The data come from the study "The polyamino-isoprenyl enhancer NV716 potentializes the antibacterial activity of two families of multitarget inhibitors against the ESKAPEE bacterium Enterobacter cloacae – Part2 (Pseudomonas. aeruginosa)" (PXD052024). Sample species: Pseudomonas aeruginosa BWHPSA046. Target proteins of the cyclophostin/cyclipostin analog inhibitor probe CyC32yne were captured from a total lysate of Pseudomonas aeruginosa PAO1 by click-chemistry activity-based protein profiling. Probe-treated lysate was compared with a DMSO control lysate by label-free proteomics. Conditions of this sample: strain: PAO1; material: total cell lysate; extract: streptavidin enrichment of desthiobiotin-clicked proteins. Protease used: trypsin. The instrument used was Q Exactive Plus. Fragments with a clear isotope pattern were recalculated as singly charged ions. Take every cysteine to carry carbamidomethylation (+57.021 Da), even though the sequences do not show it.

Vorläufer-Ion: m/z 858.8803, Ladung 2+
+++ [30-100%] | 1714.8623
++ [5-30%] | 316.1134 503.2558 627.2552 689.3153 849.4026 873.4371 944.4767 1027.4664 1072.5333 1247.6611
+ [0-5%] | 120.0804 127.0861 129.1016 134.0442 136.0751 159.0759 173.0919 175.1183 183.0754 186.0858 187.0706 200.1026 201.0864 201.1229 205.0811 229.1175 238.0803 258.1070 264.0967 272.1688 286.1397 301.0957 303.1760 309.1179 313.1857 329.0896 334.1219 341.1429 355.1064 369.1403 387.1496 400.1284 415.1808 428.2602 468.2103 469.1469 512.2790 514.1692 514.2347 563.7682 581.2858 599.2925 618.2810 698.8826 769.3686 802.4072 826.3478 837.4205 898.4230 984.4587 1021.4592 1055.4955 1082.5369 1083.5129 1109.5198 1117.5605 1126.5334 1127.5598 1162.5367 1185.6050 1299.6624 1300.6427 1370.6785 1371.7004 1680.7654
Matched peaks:
mz,ion
134.0442,y1
187.0706,y2-H2O
205.0811,y2
316.1134,y3-H2O
334.1219,y3
387.1496,y4-H2O
512.2790,b5
514.2347,b10²⁺
563.7682,b11²⁺
599.2925,b12²⁺
769.3686,b8
898.4230,b9
1027.4664,b10
1109.5198,b11-NH3
1126.5334,b11
Top candidate: SGPVK(+43.01)ADAEEVADAEAD (confidence 30%); alternatively (+43.01)-SGPVKADAEEVADAEAD (confidence 5%)
Observed mass: 1715.746 Da